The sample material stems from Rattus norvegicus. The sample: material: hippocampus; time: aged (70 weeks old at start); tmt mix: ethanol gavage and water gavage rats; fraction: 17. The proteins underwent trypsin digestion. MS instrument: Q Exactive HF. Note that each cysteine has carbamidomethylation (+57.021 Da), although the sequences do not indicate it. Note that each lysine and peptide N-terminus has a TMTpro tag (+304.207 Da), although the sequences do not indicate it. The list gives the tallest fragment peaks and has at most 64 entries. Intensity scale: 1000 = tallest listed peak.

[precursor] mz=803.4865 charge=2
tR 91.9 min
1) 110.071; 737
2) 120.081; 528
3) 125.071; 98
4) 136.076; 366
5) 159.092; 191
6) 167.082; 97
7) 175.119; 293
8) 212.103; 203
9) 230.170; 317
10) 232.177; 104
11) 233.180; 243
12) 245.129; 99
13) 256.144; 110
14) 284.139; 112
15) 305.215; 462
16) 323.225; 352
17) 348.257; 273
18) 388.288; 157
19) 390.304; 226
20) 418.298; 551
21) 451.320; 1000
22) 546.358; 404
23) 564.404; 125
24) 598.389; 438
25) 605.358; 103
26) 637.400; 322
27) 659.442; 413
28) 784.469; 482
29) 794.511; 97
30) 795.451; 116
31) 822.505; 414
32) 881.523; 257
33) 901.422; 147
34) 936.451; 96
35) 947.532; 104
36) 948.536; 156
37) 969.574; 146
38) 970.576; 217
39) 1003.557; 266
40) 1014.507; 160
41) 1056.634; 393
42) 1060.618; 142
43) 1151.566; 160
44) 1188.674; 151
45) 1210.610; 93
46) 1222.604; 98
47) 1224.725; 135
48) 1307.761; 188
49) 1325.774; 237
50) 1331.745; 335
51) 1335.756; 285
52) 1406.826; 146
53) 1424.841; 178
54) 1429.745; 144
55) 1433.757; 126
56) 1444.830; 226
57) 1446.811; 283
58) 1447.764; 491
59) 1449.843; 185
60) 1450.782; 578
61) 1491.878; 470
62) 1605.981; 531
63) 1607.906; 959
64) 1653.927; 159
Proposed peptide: LQLYFWK
Assignment confidence: 99%
Precursor error: +0.5 ppm | Backbone bonds with an ion: 6 of 6 | Observed mass: 1604.958 Da | Stretches of unproven order: none
Labelled peaks: 120.081 immonium F | 136.076 immonium Y | 159.092 immonium W | 305.215 intact tag | 390.304 a1 | 418.298 b1 | 451.320 y1 | 546.358 b2 | 637.400 y2 | 659.442 b3 | 784.469 y3 | 794.511 a4 | 822.505 b4 | 947.532 y4 | 969.574 b5 | 1060.618 y5 | 1188.674 y6